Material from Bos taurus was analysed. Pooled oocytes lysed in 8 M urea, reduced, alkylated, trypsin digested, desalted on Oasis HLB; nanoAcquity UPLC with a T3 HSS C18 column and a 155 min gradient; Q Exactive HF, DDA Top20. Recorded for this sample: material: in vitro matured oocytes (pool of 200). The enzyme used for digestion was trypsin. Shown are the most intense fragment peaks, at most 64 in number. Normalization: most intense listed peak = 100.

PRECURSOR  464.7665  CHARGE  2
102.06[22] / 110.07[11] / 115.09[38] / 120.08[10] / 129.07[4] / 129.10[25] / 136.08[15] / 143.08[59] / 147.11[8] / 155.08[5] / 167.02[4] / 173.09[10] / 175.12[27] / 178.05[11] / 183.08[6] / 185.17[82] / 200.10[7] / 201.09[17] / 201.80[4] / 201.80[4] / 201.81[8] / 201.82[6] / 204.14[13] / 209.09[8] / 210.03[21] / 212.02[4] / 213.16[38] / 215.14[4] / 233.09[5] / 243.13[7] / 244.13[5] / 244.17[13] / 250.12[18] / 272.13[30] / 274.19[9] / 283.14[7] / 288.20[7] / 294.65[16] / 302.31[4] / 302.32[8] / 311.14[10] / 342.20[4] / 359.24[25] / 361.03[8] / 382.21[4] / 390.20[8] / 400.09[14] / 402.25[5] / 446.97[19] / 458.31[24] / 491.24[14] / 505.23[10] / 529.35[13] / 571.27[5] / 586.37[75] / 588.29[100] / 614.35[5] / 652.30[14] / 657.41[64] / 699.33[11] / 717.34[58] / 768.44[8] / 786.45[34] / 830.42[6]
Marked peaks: 175.12 [y(1)], 288.20 [y(2)], 359.24 [y(3)], 458.31 [y(4)], 529.35 [y(5)], 586.37 [y(6)], 657.41 [y(7)], 786.45 [y(8)], 143.08 [b(2)], 272.13 [b(3)], 768.44 [y(8)-H2O], 115.09 [a(2)], 244.13 [a(3)], 200.10 [int AGA], 102.06 [imm E]
Putative peptide: AAEAGAVALR (very strong, 99%)
Monoisotopic mass: 927.5138 Da; Matched intensity: 39%; Cleavages seen: 8 of 9; Protein match: A-kinase anchoring protein 1 (AKAP1, E1BMU6); Taxon: Bos taurus